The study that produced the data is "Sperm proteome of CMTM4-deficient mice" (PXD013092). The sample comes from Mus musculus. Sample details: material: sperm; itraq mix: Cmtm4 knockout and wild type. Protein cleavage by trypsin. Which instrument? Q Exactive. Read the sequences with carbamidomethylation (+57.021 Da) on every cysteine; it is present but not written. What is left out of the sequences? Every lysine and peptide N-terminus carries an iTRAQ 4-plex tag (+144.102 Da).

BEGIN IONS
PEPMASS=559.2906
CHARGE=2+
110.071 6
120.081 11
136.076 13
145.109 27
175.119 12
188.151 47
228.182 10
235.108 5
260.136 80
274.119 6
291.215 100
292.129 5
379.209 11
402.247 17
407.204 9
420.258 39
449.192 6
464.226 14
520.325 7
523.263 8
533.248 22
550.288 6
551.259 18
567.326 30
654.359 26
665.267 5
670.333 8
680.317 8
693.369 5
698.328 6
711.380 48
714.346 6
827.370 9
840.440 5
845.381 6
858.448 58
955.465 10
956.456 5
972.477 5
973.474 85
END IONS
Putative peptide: DFGSFEK - 0.99
Formula: C46[13C]6H76N10[15N]2O15; Monoisotopic mass: 1116.5695 Da; Precursor error: -2.6 ppm; Backbone bonds with an ion: 6 of 6; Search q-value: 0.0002; Source protein: Superoxide dismutase [Mn], mitochondrial (Sod2, P09671); Location: 124-130; Species: Mus musculus; Neutral mass: 1116.567 Da; Residues the ladder does not order: none
Explained peaks: 120.081 -> Imm-F; 145.109 -> whole tag; 235.108 -> internal SF; 260.136 -> b1; 274.119 -> internal FGS-H2O; 291.215 -> y1; 292.129 -> internal FGS; 379.209 -> a2; 402.247 -> y2-H2O; 407.204 -> b2; 420.258 -> y2; 464.226 -> b3; 523.263 -> a4; 533.248 -> b4-H2O; 550.288 -> precursor-H2O^2; 551.259 -> b4; 567.326 -> y3; 654.359 -> y4; 670.333 -> a5; 680.317 -> b5-H2O; 693.369 -> y5-H2O; 698.328 -> b5; 711.380 -> y5; 827.370 -> b6; 840.440 -> y6-H2O; 858.448 -> y6